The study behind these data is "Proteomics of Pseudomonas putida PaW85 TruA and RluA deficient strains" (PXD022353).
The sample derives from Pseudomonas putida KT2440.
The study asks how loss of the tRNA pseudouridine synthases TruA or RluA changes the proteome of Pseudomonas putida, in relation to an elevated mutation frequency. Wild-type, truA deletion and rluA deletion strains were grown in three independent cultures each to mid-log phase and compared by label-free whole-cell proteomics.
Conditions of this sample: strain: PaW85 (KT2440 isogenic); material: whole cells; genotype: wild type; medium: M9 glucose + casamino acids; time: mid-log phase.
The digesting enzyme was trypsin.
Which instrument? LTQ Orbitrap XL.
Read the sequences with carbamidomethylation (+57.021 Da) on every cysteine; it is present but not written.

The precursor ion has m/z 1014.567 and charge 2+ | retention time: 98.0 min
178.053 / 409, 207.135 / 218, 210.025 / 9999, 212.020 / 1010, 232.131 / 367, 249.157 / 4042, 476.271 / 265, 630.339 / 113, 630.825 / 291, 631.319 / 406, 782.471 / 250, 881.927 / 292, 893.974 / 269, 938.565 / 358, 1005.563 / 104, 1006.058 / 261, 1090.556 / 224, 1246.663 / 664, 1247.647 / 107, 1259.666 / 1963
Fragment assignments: 476.271 y4, 1090.556 y9, 1246.663 y11, 893.974 y16^2+, 782.471 b7, 938.565 b9, 1005.563 prec-18^2+, 1006.058 prec-17^2+
Match: KIVAEQLGVKEEEVTVEK, 60%